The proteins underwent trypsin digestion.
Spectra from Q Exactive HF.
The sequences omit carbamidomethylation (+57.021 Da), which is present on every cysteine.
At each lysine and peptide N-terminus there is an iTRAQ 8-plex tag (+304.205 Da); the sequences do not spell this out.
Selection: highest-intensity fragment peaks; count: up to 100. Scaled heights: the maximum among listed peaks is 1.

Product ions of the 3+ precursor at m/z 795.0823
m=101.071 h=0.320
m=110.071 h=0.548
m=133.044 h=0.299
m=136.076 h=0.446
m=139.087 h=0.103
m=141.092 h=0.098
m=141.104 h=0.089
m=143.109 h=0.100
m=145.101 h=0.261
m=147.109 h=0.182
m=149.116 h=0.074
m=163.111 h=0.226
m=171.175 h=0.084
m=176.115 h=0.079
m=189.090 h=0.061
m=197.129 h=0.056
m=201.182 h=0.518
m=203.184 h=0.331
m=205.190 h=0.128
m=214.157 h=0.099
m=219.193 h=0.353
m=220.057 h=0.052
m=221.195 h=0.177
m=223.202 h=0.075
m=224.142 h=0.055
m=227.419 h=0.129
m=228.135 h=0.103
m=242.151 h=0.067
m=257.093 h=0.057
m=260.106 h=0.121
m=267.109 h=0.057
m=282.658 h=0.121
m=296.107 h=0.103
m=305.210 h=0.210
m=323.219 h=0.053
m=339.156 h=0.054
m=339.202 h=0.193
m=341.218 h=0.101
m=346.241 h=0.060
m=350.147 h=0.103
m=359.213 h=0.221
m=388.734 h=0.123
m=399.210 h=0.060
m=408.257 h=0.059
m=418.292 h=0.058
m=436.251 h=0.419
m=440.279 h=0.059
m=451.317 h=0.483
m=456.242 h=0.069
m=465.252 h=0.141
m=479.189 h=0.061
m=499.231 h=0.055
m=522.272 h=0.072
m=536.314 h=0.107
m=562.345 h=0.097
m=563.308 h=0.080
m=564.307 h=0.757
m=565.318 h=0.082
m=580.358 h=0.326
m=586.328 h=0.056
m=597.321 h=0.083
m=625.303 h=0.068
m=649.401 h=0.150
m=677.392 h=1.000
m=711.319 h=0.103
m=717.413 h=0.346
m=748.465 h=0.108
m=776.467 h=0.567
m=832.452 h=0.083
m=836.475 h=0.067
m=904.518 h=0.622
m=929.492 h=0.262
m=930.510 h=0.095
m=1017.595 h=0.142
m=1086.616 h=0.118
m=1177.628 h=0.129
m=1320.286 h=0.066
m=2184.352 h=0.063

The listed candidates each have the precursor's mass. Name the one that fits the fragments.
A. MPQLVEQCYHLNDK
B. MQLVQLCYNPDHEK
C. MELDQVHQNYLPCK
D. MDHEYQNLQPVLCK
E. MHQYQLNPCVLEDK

Select B (MQLVQLCYNPDHEK).

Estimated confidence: 99%
Labelled peaks:
* 101.071 = immonium Q
* 110.071 = immonium H
* 133.044 = immonium C(cam)
* 136.076 = immonium Y
* 228.135 = internal VQ
* 242.151 = internal QL
* 267.109 = internal HE
* 305.210 = whole tag
* 341.218 = internal QLV
* 350.147 = internal PDH
* 359.213 = y3(2+)
* 408.257 = a1
* 436.251 = b1
* 451.317 = y1
* 456.242 = y5-H2O(2+)
* 465.252 = y5(2+)
* 479.189 = internal PDHE
* 522.272 = y6(2+)
* 536.314 = a2
* 562.345 = y2-H2O
* 564.307 = b2
* 580.358 = y2
* 649.401 = a3
* 677.392 = b3
* 717.413 = y3
* 748.465 = a4
* 776.467 = b4
* 832.452 = y4
* 904.518 = b5
* 929.492 = y5
* 1017.595 = b6
* 1177.628 = b7